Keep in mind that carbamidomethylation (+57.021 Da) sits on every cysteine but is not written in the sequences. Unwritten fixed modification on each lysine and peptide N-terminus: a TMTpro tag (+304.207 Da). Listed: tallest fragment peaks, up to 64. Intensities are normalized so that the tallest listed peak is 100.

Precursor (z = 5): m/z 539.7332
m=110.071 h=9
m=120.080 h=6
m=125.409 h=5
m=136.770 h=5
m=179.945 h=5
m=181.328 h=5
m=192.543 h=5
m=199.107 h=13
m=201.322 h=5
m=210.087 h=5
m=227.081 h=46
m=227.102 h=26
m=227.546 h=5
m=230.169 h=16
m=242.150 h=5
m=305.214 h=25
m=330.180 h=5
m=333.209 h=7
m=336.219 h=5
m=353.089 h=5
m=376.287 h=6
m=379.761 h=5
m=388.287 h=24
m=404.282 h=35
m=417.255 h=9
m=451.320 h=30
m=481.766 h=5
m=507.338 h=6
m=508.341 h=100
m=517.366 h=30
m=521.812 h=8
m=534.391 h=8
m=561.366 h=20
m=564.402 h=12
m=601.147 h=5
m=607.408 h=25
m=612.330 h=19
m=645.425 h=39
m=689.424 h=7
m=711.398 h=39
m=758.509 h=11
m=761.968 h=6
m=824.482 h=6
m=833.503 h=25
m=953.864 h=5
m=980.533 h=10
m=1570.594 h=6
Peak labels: 451.320 (y1); 508.341 (y2); 607.408 (y3); 833.503 (y5); 417.255 (y5++); 404.282 (b1); 517.366 (b2); 645.425 (b3); 758.509 (b4); 376.287 (a1); 199.107 (internal PE-CO); 227.102 (internal PE); 242.150 (internal LQ); 561.366 (internal GAK); 305.214 (whole tag)
Top hit: VLQLGSTGLGAGAKPEVGK
Assignment confidence: 0.90
PTMs: only the fixed ones
Theoretical neutral mass: 2693.6261 Da
Mass error: +1.3 ppm
Share of listed intensity explained: 56%
Bond coverage: 8 of 18
Precursor neutral mass: 2693.630 Da
Order taken from the database: G5-K14, P15-E16

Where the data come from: enzyme=trypsin. Spectra from Orbitrap Exploris 480. Fragment peaks have been charge-reduced to 1+ wherever their charge could be determined.